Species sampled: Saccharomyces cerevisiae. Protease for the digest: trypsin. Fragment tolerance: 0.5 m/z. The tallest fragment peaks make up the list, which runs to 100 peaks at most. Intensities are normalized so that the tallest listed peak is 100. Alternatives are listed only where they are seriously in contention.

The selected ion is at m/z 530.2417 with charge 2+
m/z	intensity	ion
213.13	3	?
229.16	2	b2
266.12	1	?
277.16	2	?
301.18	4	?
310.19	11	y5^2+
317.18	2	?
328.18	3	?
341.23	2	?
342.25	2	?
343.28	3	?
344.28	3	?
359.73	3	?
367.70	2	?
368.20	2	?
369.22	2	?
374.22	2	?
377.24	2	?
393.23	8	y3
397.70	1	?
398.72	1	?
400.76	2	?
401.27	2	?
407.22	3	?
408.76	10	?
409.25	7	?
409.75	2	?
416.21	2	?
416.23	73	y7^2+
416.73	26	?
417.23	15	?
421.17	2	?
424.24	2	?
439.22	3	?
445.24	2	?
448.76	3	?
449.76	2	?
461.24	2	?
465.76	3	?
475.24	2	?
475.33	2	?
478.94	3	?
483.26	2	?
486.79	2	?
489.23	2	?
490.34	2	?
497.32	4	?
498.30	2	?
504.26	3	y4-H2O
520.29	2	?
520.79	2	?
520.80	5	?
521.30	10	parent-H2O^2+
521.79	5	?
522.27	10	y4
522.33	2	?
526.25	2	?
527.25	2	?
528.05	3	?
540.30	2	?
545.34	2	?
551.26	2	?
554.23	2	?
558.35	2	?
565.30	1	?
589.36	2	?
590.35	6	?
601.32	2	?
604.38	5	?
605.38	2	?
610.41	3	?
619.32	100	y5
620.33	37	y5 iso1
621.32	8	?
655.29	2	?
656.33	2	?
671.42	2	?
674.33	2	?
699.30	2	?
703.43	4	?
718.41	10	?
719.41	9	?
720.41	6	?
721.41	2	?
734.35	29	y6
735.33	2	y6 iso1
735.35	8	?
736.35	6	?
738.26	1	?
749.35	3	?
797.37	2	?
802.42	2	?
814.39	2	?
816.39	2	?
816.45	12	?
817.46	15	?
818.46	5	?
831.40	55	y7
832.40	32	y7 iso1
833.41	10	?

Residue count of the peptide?
The peptide is 9 residues long.

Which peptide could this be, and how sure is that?
EVPDPESMR (0.99)